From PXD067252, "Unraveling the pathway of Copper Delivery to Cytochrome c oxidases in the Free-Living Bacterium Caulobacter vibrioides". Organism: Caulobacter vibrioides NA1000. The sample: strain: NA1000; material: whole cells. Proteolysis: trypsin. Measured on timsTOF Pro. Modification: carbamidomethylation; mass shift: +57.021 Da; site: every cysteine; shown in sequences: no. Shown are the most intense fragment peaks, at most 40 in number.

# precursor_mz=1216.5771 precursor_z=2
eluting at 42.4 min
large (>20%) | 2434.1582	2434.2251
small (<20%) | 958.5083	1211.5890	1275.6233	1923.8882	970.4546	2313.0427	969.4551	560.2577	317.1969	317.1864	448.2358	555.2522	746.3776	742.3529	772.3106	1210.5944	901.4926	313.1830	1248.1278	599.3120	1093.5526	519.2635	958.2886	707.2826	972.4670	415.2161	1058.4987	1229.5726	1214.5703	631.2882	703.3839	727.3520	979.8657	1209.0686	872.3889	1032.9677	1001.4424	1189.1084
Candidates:
* LTAEYYEVSTAMDGPTALAMAAR: 90%
Source protein: Response regulator PleD (pleD, B8GZM2); Location: 22-44; Protein's organism: Caulobacter vibrioides
Ion assignments: [(317.1969, "y3"), (448.2358, "y4"), (519.2635, "y5"), (703.3839, "y7"), (901.4926, "y9"), (958.5083, "y10"), (1275.6233, "y13"), (415.2161, "b4"), (969.4551, "b8"), (970.4546, "b8 iso1")]